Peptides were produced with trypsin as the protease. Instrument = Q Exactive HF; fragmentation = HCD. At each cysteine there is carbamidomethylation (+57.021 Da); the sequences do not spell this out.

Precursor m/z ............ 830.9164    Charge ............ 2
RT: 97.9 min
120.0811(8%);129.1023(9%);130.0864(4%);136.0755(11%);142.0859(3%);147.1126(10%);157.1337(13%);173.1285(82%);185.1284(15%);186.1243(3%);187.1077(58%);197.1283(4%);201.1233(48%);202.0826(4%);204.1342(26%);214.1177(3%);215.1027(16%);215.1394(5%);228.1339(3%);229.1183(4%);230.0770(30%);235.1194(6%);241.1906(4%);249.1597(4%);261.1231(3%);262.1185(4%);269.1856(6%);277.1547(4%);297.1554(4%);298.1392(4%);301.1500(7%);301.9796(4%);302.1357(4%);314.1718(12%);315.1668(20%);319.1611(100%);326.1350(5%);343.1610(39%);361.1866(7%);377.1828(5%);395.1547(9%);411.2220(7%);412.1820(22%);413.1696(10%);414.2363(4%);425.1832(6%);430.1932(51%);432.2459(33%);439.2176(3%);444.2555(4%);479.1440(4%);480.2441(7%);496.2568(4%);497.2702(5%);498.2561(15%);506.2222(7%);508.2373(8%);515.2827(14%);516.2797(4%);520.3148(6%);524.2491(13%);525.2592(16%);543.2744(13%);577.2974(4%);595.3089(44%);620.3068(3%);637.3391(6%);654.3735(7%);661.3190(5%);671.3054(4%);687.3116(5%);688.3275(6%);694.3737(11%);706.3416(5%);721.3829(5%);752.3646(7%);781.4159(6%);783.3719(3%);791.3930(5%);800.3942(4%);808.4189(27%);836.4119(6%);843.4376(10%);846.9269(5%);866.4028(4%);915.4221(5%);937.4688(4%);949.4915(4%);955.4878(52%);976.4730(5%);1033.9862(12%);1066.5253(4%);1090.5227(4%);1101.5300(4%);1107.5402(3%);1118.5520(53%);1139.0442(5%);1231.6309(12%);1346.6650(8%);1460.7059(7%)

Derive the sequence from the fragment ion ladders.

The neutral mass of the precursor (m/z 830.9164, 2+) is 1659.818 Da.

y ions in order from the C-terminus, measured from water plus a proton (19.018):
y1 147.1126: +128.0948 = K
y2 204.1342: +57.0216 = G
y3 319.1611: +115.0269 = possibly D
y4 432.2459: +113.0848 = L/I
y5 595.3089: +163.0630 = Y
y6 694.3737: +99.0648 = V
y7 808.4189: +114.0452 = N
y8 955.4878: +147.0689 = F
y9 1118.5520: +163.0642 = Y
y10 1231.6309: +113.0789 = L/I
y11 1346.6650: +115.0341 = D
y12 1460.7059: +114.0409 = N
MH+ exceeds the last y ion by 200.12, corresponding to a gap (could be L/I + S, or T + V, in either order)

Start at 1.007 (a proton) and follow the b series from the N-terminus:
b2 201.1233: +200.1160 = a gap (could be L/I + S, or T + V, in either order)
b3 315.1668: +114.0435 = N
b4 430.1932: +115.0264 = D
b5 543.2744: +113.0812 = L/I
b6 706.3416: +163.0672 = Y
b? 1066.5253: +360.1837 = a gap that this step does not resolve

So far the sequence reads (200.1160 Da)NDLYFNVYL(115.0269 Da)GK, with masses in place of the unread parts. L = Leu or Ile.

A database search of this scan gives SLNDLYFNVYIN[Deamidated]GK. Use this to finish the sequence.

200.1160: SL, 200.116 by calculation
115.0269: N[Deamidated], 115.027 by calculation
Peptide mass: 1659.814 Da (calculated).

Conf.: very strong, 99%
Fragment matches:
319.16,y3+
173.13,a2+
187.11,y2-NH3+
1118.55,y9+
955.49,y8+
430.19,b4+
201.12,b2+
595.31,y5+
343.16,internal LND
432.25,y4+
230.08,internal ND
808.42,y7+
204.13,y2+
412.18,b4-H2O+
315.17,b3+
515.28,a5+
524.25,internal YFNV
543.27,b5+
1231.63,y10+
136.08,immonium Y
694.37,y6+
413.17,b4-NH3+
147.11,y1+
129.10,y1-H2O+
1346.67,y11+
120.08,immonium F
361.19,internal FNV
301.15,y3-H2O+
1460.71,y12+
506.22,internal NDLY
688.33,b6-H2O+
425.18,internal YFN
706.34,b6+
377.18,internal NVY
791.39,y7-NH3+
277.15,internal LY
202.08,internal ND-CO
1101.53,y9-NH3+
130.09,y1-NH3+
1066.53,b9+
414.24,y4-H2O+
298.14,b3-NH3+
302.14,y3-NH3+
297.16,b3-H2O+
229.12,internal DL
249.16,internal LY-CO
262.12,internal FN
186.12,y2-H2O+
228.13,internal LN
214.12,internal NV